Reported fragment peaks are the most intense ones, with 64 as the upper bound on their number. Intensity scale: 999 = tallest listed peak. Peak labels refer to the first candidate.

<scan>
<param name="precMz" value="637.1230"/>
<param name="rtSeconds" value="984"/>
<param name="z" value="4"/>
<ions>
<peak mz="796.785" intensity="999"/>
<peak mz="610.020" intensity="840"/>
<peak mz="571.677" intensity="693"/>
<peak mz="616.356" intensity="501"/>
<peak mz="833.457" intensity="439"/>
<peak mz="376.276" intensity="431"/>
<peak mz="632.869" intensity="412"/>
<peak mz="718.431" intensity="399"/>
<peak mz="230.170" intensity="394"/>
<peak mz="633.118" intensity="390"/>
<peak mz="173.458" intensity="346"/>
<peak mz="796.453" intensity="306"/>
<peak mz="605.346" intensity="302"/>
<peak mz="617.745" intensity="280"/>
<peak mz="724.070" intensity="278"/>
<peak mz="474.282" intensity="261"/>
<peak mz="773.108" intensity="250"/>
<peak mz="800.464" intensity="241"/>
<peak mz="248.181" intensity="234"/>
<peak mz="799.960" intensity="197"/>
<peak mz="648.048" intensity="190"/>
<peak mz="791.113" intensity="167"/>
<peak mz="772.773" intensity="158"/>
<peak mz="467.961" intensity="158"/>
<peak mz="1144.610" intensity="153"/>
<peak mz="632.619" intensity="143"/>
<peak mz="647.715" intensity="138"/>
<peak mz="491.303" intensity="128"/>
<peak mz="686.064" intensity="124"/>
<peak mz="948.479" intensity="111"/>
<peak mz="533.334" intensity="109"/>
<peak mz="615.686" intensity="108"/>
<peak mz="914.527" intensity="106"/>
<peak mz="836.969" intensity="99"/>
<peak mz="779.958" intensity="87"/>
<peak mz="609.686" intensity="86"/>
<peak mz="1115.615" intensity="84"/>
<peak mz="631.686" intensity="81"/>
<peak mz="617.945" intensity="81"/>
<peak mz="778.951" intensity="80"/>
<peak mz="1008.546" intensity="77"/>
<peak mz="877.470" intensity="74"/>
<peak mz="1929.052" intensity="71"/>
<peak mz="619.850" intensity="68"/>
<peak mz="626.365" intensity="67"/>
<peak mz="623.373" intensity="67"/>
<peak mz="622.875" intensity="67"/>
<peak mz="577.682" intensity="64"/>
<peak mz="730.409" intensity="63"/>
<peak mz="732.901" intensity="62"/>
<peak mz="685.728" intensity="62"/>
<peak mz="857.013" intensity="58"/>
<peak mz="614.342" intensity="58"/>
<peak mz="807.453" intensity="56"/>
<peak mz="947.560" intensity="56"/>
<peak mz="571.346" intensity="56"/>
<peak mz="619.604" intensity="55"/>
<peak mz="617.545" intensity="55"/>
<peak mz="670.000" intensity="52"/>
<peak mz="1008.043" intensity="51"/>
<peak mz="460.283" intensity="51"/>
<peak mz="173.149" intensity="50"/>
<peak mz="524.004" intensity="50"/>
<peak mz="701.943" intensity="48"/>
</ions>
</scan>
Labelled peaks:
| m/z | ion |
|---|---|
| 376.276 | y1 +K[+229.1629] |
| 491.303 | y2 +D |
| 605.346 | y3 +N |
| 718.431 | y4 +I |
| 833.457 | y5 +D |
| 948.479 | y6 +D |
| 1144.610 | y8 +PV |
| 799.960 | y10^2+ +PK[+229.1629] |
| 947.560 | b5 |
| 474.282 | b5^2+ |
| 467.961 | b7^3+ +PK[+229.1629] |
| 533.334 | b9^3+ +PV |
| 857.013 | b10^2+ +D |
| 571.677 | b10^3+ |
| 914.527 | b11^2+ +D |
| 610.020 | b11^3+ |
| 647.715 | b12^3+ +I |
| 685.728 | b13^3+ +N |
| 724.070 | b14^3+ +D |
| 632.619 | precursor-H2O^4+ |
| 632.869 | precursor-NH3^4+ |
| 230.170 | whole tag |
| 633.118 | precursor-NH3^4+ isotope |
| 648.048 | b12^3+ isotope |
| 686.064 | b13^3+ isotope |
| 800.464 | y10^2+ isotope |
Top candidate: [+229.1629]-SGK[+229.1629]SEPK[+229.1629]PVDDINDK[+229.1629]
Confidence in the match: secure
Mass error: +2.3 ppm | Share of listed intensity explained: 57% | Bonds covered: 8 of 14 | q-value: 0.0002 | Taxon: Homo sapiens | Neutral mass: 2544.463 Da | Order not shown by the fragments: S1-E5, P6-K7, P8-V9

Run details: The sample is from Homo sapiens. Sample conditions: material: sperm from semen; clinical group: normal. Cleaved with trypsin. Acquisition details: instrument Orbitrap Fusion, fragmentation HCD.